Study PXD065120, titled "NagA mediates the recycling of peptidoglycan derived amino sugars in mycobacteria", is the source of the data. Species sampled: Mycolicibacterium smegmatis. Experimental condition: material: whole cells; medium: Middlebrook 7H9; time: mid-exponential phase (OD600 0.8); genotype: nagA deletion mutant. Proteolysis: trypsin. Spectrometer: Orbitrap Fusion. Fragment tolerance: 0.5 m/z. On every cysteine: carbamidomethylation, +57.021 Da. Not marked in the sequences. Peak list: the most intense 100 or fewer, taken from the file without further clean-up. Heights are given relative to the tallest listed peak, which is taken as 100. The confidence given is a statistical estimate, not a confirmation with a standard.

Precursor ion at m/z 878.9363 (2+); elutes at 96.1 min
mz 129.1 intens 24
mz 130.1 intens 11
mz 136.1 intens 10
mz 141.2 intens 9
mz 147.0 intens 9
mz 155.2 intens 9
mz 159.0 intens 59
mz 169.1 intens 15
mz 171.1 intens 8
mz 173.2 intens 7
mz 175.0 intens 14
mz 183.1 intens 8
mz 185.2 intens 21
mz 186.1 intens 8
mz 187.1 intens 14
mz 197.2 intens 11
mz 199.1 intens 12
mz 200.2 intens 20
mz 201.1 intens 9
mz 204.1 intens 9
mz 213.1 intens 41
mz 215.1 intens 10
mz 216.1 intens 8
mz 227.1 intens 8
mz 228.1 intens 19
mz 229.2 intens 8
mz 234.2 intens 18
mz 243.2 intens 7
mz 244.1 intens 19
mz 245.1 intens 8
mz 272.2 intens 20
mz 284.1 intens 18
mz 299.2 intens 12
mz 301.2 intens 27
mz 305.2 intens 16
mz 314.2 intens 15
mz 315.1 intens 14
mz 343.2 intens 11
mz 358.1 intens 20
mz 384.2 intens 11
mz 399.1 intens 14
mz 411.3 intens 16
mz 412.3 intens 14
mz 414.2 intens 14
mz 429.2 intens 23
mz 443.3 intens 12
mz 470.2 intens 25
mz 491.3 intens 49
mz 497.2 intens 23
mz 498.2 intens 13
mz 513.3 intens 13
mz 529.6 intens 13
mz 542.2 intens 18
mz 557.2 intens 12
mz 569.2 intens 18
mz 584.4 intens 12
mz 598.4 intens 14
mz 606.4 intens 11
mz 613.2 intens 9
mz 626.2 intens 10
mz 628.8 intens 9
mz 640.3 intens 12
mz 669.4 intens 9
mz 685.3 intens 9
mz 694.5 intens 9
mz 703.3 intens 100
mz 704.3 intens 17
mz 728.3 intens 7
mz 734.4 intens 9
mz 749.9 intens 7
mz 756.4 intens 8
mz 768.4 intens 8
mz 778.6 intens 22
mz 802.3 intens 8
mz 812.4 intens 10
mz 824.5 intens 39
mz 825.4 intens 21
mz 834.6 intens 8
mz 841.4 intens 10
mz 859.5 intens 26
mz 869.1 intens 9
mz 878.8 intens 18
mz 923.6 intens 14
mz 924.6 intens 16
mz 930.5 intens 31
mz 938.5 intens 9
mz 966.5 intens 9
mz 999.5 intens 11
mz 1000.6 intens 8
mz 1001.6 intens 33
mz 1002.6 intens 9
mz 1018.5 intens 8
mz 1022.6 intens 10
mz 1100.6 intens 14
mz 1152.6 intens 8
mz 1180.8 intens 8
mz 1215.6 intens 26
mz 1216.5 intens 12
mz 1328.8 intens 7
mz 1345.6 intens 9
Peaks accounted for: y_1 +K 147.0 | y_2 +S 234.2 | y_3 +A 305.2 | y_4 +W 491.3 | y_5 +D 606.4 | y_6 +P 703.3 | y_7 +V 802.3 | y_8 +G 859.5 | y_9 +A 930.5 | y_10 +A 1001.6 | y_11 +V 1100.6 | y_12 +D 1215.6 | y_13 +I 1328.8 | b_2 +AG 129.1 | b_3 +W 315.1 | b_4 +N 429.2 | b_5 +I 542.2 | b_7 +DV 756.4 | y_6-H2O 685.3 | y_8-H2O 841.4 | b_6-NH3 640.3 | a_7 728.3 | W immonium 159.0 | y_6 isotope 704.3 | y_10 isotope 1002.6 | y_12 isotope 1216.5
Putative peptide: AGWNIDVAAGVPDWASK
Assignment confidence: 99%
Could also be: n/a
PTMs: none | Molecular formula: C80H117N21O24 | Calculated monoisotopic mass: 1755.8580 Da | Error: +0.0 ppm | Intensity explained: 37% | Bonds covered: 15 of 16 | Protein: DNA-directed RNA polymerase subunit beta (rpoB, P60281) | Residues: 933-949 | Taxon: Mycolicibacterium smegmatis | Stretches of unproven order: A1-G2